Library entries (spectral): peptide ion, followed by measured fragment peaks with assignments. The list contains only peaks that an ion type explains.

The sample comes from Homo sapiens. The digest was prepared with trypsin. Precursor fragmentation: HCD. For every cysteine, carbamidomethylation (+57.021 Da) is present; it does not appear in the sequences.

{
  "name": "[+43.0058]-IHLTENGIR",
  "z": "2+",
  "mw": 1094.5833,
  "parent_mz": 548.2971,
  "productMz": [223.155,251.149,266.160,294.155,345.224,407.239,459.268,470.253,539.297,539.788,588.309,671.349,689.356,784.431,802.439,939.508],
  "height": [20,43,2,44,2,6,11,76,3,7,11,3,80,4,100,6],
  "ann": ["HL-CO internal","HL internal","a2","b2","y3","b3","y4","y8²⁺","p-H2O²⁺","p-NH3²⁺","y5","y6-H2O","y6","y7-H2O","y7","y8"]
}
Match confidence: confident, 99%

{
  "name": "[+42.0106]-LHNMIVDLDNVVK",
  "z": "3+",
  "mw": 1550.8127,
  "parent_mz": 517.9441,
  "productMz": [110.071,128.107,129.102,130.086,147.112,201.122,215.102,229.118,230.077,246.181,275.149,293.160,329.144,389.191,407.202,458.186,459.289,510.251,520.232,538.243,574.321,633.316,651.326,687.404,802.428,865.425,901.499],
  "height": [35,16,78,39,79,39,17,18,18,20,27,17,18,48,83,13,15,13,45,100,45,15,38,40,87,12,41],
  "ann": ["Imm-H","a1","y1-H2O","y1-NH3","y1","DL-CO internal","VD internal","DL internal","DN internal","y2","b2-H2O","b2","DNV internal","b3-H2O","b3","DLDN internal","y4","a4","b4-H2O","b4","y5","b5-H2O","b5","y6","y7","b7","y8"]
}
Match confidence: confident, 99%

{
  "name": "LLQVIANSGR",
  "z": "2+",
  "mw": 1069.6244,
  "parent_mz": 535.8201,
  "productMz": [101.071,175.119,199.180,227.175,309.171,319.172,341.219,355.233,413.729,416.186,433.215,454.300,504.252,617.335,716.404,827.438,844.462],
  "height": [61,19,69,28,5,7,10,43,47,5,25,10,75,100,80,15,64],
  "ann": ["Imm-Q","y1","a2","b2","y6²⁺","y3","LQV internal","b3","y8-H2O²⁺","y4-NH3","y4","b4","y5","y6","y7","y8-NH3","y8"]
}
Match confidence: confident, 99%

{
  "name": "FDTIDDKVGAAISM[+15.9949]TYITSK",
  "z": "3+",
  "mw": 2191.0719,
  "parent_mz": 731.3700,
  "productMz": [120.081,129.102,130.087,136.076,147.113,157.098,187.145,197.129,215.140,234.145,235.074,235.108,263.104,335.193,346.141,364.150,448.278,458.225,477.241,611.338,712.386,859.430,882.461,946.455,1133.549,1258.646],
  "height": [100,28,4,4,6,3,9,4,6,10,7,23,39,35,19,22,10,6,7,25,25,11,32,42,10,12],
  "ann": ["Imm-F","y1-H2O","y1-NH3","Imm-Y","y1","VG internal","TI-CO internal","TI-H2O internal","TI internal","y2","SM[+15.9949] internal","a2","b2","y3","b3-H2O","b3","y4","DDKV internal","b4","y5","y6","y7","y8-CH4SO","y8","b11","y12"]
}
Match confidence: probable, 90%